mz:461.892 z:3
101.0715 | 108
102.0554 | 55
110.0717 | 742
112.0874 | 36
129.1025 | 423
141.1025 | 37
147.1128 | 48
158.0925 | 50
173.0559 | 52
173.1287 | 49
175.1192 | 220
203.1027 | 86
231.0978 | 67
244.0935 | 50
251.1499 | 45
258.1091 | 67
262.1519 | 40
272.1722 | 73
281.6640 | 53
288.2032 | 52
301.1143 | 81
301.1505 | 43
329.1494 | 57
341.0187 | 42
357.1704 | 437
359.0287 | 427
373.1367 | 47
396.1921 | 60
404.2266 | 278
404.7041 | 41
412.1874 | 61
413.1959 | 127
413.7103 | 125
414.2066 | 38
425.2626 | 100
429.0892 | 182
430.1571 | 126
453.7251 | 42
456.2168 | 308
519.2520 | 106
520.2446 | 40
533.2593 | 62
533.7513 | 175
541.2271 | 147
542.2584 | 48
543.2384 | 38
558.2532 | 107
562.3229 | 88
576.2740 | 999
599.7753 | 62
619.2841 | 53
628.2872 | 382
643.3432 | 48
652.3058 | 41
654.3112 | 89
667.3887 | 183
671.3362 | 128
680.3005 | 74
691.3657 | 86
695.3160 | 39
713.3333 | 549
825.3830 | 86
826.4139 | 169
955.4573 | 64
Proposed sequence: KGDQELHGDQTR (very high)
Molecular formula: C55H90N20O22
Monoisotopic mass: 1382.6539 Da
Share of listed intensity explained: 71%
Bond coverage: 10 of 11
Protein match: Cell adhesion molecule 3 (Cadm3, Q99N28)
Protein's organism: Mus musculus
Neutral mass: 1382.654 Da
Peaks accounted for:
101.0715 | 108 Q immonium
102.0554 | 55 E immonium
110.0717 | 742 H immonium
112.0874 | 36 R-NH3 immonium
129.1025 | 423 n/a
141.1025 | 37 n/a
147.1128 | 48 n/a
158.0925 | 50 y(1)-NH3
173.0559 | 52 int. GD
173.1287 | 49 n/a
175.1192 | 220 y(1)
203.1027 | 86 n/a
231.0978 | 67 n/a
244.0935 | 50 int. DQ
251.1499 | 45 int. LH
258.1091 | 67 int. QE
262.1519 | 40 n/a
272.1722 | 73 n/a
281.6640 | 53 n/a
288.2032 | 52 n/a
301.1143 | 81 int. GDQ
301.1505 | 43 b(3)
329.1494 | 57 n/a
341.0187 | 42 n/a
357.1704 | 437 y(6)++
359.0287 | 427 n/a
373.1367 | 47 int. DQE
396.1921 | 60 b(7)-NH3++
404.2266 | 278 y(3)
404.7041 | 41 b(7)++
412.1874 | 61 b(4)-NH3
413.1959 | 127 n/a
413.7103 | 125 y(7)++
414.2066 | 38 n/a
425.2626 | 100 n/a
429.0892 | 182 n/a
430.1571 | 126 int. GDQE
453.7251 | 42 n/a
456.2168 | 308 precursor-NH3+++
519.2520 | 106 y(4)
520.2446 | 40 n/a
533.2593 | 62 y(9)-H2O++
533.7513 | 175 y(9)-NH3++
541.2271 | 147 b(5)-NH3
542.2584 | 48 y(9)++
543.2384 | 38 n/a
558.2532 | 107 b(5)
562.3229 | 88 n/a
576.2740 | 999 y(5)
599.7753 | 62 y(10)++
619.2841 | 53 y(11)-H2O++
628.2872 | 382 y(11)++
643.3432 | 48 a(6)
652.3058 | 41 n/a
654.3112 | 89 b(6)-NH3
667.3887 | 183 n/a
671.3362 | 128 b(6)
680.3005 | 74 n/a
691.3657 | 86 n/a
695.3160 | 39 y(6)-H2O
713.3333 | 549 y(6)
825.3830 | 86 n/a
826.4139 | 169 y(7)
955.4573 | 64 y(8)

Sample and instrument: The sample analysed here came from Mus musculus. Whole brain lysed in RIPA, reduced, alkylated, chloroform/methanol precipitated, LysC/trypsin digested, C18 desalted; nanoLC (nanoACQUITY C18, 180 min gradient) on Q Exactive Plus, data-dependent top-20 HCD, label-free quantification. Sample conditions: material: whole brain; genotype: microglia-specific Grb2 knockout (Cx3cr1-Cre Grb2 fl/fl); health: hydrocephalus. The protease used was trypsin. Fragmentation by HCD; spectra measured on Q Exactive Plus.